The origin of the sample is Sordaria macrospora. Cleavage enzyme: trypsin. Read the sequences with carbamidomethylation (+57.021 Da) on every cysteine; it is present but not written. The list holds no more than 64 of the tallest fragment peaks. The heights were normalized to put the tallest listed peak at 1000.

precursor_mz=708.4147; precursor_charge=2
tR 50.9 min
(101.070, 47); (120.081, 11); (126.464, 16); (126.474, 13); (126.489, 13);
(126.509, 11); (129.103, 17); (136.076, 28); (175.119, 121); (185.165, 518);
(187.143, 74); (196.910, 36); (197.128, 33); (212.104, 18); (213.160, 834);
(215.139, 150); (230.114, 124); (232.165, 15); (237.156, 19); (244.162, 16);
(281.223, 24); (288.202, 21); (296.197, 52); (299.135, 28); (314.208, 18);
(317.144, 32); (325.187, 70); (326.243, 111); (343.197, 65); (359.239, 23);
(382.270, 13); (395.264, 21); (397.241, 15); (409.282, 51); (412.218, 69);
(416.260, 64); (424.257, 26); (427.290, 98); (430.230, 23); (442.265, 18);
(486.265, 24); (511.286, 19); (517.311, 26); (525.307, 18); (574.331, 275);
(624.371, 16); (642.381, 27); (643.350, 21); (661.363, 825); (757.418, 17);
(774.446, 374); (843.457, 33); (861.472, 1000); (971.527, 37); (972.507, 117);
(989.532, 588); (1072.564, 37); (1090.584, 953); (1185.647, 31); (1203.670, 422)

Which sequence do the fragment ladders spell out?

With a charge of 2+, the precursor at m/z 708.4147 amounts to 1414.815 Da as a neutral molecule.

With water plus a proton (19.018) as the starting point, the y ladder from the C-terminus reads:
y1 175.119: +156.101 = R
y2 288.202: +113.083 = L/I
y3 359.239: +71.037 = A
y4 416.260: +57.021 = G
y5 517.311: +101.051 = T
y6 574.331: +57.020 = G
y7 661.363: +87.032 = S
y8 774.446: +113.083 = L/I
y9 861.472: +87.026 = S
y10 989.532: +128.060 = Q
y11 1090.584: +101.052 = T
y12 1203.670: +113.086 = L/I
Gap from the last y ion to MH+: 212.15 = a gap, perhaps L/I + V

Take a proton (1.007) as the start and read the b series from the N-terminus:
b2 213.160: +212.153 = a gap, perhaps L/I + V
b3 326.243: +113.083 = L/I
b4 427.290: +101.047 = T
b6 642.381: +215.091 = a gap, perhaps N + T, or Q + S

Sequence with mass gaps: [212.153]LTQSLSGTGALR. L stands for leucine or isoleucine, which have the same mass.

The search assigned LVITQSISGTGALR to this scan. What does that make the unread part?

212.153: LV, 212.152 by calculation
Total: 1414.814 Da calculated, 1414.815 Da from the precursor.

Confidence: 99%
Peaks accounted for:
101.070 → Q immonium
175.119 → y1
185.165 → a2
187.143 → IT-CO internal
197.128 → IT-H2O internal
212.104 → TQ-H2O internal
213.160 → b2
215.139 → IT internal
230.114 → TQ internal
288.202 → y2
296.197 → VIT-H2O internal
299.135 → TQS-H2O internal
314.208 → VIT internal
317.144 → TQS internal
325.187 → ITQ-H2O internal
326.243 → b3
343.197 → ITQ internal
359.239 → y3
409.282 → b4-H2O
416.260 → y4
427.290 → b4
430.230 → ITQS internal
442.265 → VITQ internal
486.265 → y10-H2O 2+
517.311 → y5
574.331 → y6
624.371 → b6-H2O
642.381 → b6
643.350 → y7-H2O
661.363 → y7
757.418 → y8-NH3
774.446 → y8
861.472 → y9
971.527 → y10-H2O
972.507 → y10-NH3
989.532 → y10
1072.564 → y11-H2O
1090.584 → y11
1185.647 → y12-H2O
1203.670 → y12